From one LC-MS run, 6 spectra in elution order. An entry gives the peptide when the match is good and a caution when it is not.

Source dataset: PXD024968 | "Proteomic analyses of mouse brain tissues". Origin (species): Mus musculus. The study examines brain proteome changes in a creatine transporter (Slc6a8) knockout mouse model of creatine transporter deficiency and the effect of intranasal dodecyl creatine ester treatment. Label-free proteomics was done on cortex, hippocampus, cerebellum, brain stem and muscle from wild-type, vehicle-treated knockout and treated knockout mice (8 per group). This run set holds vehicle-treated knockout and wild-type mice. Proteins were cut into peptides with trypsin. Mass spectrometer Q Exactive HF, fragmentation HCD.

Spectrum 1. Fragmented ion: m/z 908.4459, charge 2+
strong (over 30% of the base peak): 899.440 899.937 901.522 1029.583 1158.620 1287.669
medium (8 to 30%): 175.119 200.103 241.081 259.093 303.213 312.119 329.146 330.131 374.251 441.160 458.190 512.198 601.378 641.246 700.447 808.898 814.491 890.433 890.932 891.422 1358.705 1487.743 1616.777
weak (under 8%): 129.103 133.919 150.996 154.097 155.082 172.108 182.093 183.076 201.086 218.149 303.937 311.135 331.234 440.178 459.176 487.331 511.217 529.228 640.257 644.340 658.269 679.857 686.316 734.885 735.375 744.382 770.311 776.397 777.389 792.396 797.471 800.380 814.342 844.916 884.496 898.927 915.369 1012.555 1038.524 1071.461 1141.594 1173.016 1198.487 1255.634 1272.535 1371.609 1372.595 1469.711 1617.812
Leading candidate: QAEEVN[Deamidated]AEWDKLNLR 40%
Labelled peaks: 175.119 y1 | 1358.705 y11 | 679.857 y11 2+ | 1487.743 y12 | 744.382 y12 2+ | 1616.777 y13 | 808.898 y13 2+ | 200.103 b2 | 329.146 b3 | 458.190 b4 | 735.375 y12-H2O 2+ | 800.380 y13-NH3 2+ | 182.093 b2-H2O | 183.076 b2-NH3 | 311.135 b3-H2O | 312.119 b3-NH3 | 440.178 b4-H2O | 441.160 b4-NH3 | 172.108 a2 | 899.440 p-H2O 2+ | 899.937 p-NH3 2+ | 201.086 AE internal | 241.081 EE-H2O internal | 259.093 EE internal | 330.131 AEE internal

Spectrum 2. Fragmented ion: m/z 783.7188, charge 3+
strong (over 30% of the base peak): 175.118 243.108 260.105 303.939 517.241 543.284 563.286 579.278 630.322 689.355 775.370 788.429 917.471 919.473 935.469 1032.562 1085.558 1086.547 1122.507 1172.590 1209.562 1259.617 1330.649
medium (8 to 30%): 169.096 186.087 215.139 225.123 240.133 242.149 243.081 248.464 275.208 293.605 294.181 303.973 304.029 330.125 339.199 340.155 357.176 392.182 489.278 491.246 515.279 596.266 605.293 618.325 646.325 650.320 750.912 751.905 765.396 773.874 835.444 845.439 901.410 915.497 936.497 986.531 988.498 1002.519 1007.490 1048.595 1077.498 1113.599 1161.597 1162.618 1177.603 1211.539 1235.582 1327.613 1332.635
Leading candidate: EFKEAGEQVASSPAEVAEKADR selected as M+1 99%
Labelled peaks: 175.118 y1 | 489.278 y4 | 618.325 y5 | 689.355 y6 | 788.429 y7 | 917.471 y8 | 988.498 y9 | 1085.558 y10 | 543.284 y10 2+ | 1172.590 y11 | 1259.617 y12 | 630.322 y12 2+ | 1330.649 y13 | 605.293 b5 | 901.410 b8-H2O | 357.176 EQV internal

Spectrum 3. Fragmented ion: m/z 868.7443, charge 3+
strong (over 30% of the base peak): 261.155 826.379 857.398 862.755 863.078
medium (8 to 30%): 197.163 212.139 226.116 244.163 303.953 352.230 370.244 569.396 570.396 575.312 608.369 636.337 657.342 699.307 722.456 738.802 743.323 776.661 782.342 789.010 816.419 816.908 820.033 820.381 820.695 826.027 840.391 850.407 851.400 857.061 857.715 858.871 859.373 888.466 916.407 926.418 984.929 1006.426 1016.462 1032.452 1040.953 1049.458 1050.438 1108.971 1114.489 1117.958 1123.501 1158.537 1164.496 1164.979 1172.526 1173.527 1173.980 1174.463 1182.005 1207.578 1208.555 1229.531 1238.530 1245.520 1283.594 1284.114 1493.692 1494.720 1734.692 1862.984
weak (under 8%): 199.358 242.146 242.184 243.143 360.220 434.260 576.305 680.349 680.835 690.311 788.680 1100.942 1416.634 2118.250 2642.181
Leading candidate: KIQHELEEAEERADIAESQVNK + a calcium ion in place of two protons (+37.947 Da) (site open) 20%; alternatively KLQHELEEAEERADIAESQVNK plus a calcium ion in place of two protons (+37.947 Da), site not determined 20%
Mass alone cannot separate the I and L versions.
Labelled peaks (first sequence): 261.155 y2 | 360.220 y3 | 575.312 y5 | 888.466 y8 | 680.349 y12 2+ | 984.929 y17 2+ | 1049.458 y18 2+ | 1182.005 y20 2+ | 1238.530 y21 2+ | 242.184 b2 | 370.244 b3 | 636.337 b5 | 916.407 b7 | 1245.520 b10 | 858.871 b14 2+ | 1172.526 b20 2+ | 1229.531 b21 2+ | 243.143 y2-H2O | 1040.953 y18-NH3 2+ | 1108.971 y19-H2O 2+ | 1173.527 y20-NH3 2+ | 352.230 b3-H2O | 1006.426 b17-H2O 2+ | 1050.438 b18-NH3 2+ | 1114.489 b19-NH3 2+ | 862.755 p-H2O 3+ | 863.078 p-NH3 3+ | 859.373 b14 2+ M+1

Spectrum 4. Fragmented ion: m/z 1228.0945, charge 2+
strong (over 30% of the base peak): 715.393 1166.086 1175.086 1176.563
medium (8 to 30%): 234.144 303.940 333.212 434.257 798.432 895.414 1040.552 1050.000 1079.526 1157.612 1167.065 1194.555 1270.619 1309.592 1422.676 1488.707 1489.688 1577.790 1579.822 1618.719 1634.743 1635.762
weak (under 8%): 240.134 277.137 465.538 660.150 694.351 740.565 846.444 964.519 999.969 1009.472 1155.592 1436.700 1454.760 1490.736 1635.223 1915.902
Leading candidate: M[Oxidation]FQDIKVSEDLNQAFKEMHK selected as M+1 40%; alternatively MFQDIKVSEDLNQAFKEM[Oxidation]HK selected as M+1 10%
The peaks do not settle the modification site.
Labelled peaks (first sequence): 1489.688 y12 | 1436.700 b12 | 1635.762 b14 | 1618.719 b14-NH3

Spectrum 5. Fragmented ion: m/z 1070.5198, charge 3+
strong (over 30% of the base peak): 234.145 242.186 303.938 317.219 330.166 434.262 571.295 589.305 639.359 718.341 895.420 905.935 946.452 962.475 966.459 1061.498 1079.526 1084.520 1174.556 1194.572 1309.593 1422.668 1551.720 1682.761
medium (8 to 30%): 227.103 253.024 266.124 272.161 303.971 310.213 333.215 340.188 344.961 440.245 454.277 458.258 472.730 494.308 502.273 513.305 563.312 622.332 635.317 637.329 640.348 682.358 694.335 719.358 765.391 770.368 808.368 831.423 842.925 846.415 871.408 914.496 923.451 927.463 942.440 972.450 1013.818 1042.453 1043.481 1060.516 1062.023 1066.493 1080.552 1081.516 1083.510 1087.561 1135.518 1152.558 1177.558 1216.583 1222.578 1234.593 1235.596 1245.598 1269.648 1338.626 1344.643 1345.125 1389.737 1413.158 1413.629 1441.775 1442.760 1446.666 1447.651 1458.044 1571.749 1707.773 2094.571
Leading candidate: AVTLHDQGTTQWADLSSQFYLREEDIGK selected as M+1 45%; alternatively AVTLHDQGTTQWADLSSQ[Deamidated]FYLREEDIGK 20%; alternatively AVTLHDQGTTQ[Deamidated]WADLSSQFYLREEDIGK 10%
Labelled peaks (first sequence): 317.219 y3 | 846.415 y7 | 1269.648 y10 | 635.317 y10 2+ | 1571.749 y13 | 842.925 y14 2+ | 1222.578 y21 2+ | 272.161 b3 | 637.329 b6 | 765.391 b7 | 923.451 b9 | 1152.558 b11 | 1338.626 b12 | 1446.666 b25 2+ | 927.463 y16-NH3 2+ | 1084.520 y18-NH3 2+ | 1135.518 b11-NH3 | 1707.773 b16-NH3

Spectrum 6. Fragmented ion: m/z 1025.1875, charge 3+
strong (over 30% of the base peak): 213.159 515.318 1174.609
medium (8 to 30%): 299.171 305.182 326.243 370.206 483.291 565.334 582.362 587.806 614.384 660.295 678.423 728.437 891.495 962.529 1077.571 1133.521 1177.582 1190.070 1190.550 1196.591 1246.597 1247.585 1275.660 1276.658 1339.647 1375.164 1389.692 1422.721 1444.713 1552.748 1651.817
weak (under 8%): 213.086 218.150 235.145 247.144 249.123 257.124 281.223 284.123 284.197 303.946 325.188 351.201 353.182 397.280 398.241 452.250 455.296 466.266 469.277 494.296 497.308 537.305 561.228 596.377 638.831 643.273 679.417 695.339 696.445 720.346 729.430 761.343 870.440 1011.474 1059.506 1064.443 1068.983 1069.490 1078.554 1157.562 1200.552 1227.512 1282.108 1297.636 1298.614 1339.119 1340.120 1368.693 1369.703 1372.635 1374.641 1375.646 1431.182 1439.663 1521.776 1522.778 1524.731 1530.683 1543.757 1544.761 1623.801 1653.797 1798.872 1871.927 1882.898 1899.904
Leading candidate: LVIANALIEDEGEYVFTPDAYNVPLSAK, carrying a sodium ion in place of a proton (+21.982 Da) at an undetermined site 90%
Labelled peaks: 218.150 y2 | 305.182 y3 | 515.318 y5 | 614.384 y6 | 728.437 y7 | 891.495 y8 | 962.529 y9 | 1077.571 y10 | 1174.609 y11 | 587.806 y11 2+ | 1275.660 y12 | 1422.721 y13 | 1521.776 y14 | 1011.474 y18 2+ | 1068.983 y19 2+ | 1133.521 y20 2+ | 1190.070 y21 2+ | 1246.597 y22 2+ | 1282.108 y23 2+ | 1339.119 y24 2+ | 1374.641 y25 2+ | 1431.182 y26 2+ | 213.159 b2 | 326.243 b3 | 397.280 b4 | 582.362 b6 | 1389.692 b13 | 1552.748 b14 | 1651.817 b15 | 1798.872 b16 | 1899.904 b17 | 497.308 y5-H2O | 596.377 y6-H2O | 1157.562 y11-NH3 | 494.296 b5-NH3 | 565.334 b6-NH3 | 678.423 b7-NH3 | 1372.635 b13-NH3 | 1882.898 b17-NH3 | 1871.927 a17 | 213.086 PD internal | 247.144 VF internal | 249.123 FT internal | 257.124 ANA internal | 284.123 PDA internal | 284.197 VIA internal | 299.171 IAN internal | 370.206 IANA internal | 398.241 VIAN internal | 561.228 PDAYN internal | 660.295 PDAYNV internal | 1069.490 y19 2+ M+1 | 1276.658 y12 M+1 | 1522.778 y14 M+1